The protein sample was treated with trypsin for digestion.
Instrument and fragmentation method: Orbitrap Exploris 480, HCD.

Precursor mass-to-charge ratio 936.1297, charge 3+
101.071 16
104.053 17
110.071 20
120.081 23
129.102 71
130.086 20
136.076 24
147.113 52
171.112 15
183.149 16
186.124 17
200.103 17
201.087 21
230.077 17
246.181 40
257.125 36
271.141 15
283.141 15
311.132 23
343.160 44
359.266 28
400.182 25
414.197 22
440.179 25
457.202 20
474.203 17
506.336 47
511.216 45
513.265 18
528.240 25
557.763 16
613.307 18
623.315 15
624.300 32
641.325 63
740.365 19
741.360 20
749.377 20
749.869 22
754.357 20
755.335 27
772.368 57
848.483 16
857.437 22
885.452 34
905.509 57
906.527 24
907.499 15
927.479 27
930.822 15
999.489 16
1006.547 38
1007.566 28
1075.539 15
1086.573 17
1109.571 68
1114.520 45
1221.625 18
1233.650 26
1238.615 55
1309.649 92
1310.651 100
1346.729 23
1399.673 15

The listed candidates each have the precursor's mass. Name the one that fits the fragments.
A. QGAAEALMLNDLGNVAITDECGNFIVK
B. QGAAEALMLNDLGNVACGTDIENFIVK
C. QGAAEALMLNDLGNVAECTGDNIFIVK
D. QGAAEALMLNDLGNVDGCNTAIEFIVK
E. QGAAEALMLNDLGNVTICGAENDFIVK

Option C, QGAAEALMLNDLGNVAECTGDNIFIVK. Count the b and y ions that match: 14 for A, 14 for B, 18 for C, 13 for D and 13 for E.

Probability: 0.99
Marked peaks:
- 1310.651: y12 isotope
- 1309.649: y12
- 129.102: y1-18
- 1109.571: y10
- 641.325: b7
- 772.368: b8
- 905.509: y8
- 1238.615: y11
- 147.113: y1
- 506.336: y4
- 1114.520: b11
- 511.216: b6-17
- 246.181: y2
- 1006.547: y9
- 257.125: b3
- 885.452: b9
- 624.300: b7-17
- 359.266: y3
- 755.335: b8-17
- 528.240: b6
- 440.179: b5-17
- 400.182: internal-NDLG
- 120.081: immonium F
- 311.132: b4-17
- 201.087: internal-AE
- 754.357: b8-18
- 457.202: b5
- 130.086: y1-17
- 474.203: internal-MLND
- 104.053: immonium M
- 200.103: internal-GAA
- 999.489: b10
- 848.483: y7
- 101.071: a1
- 271.141: internal-GNV
- 623.315: b7-18
- 171.112: internal-LG
Probably co-isolated: DGGLAILFGNLAEEGAVVK (2+, m/z 937.01): b3 230.077, b4 343.160, b5 414.197, y11 1086.573, y12 1233.650, y13 1346.729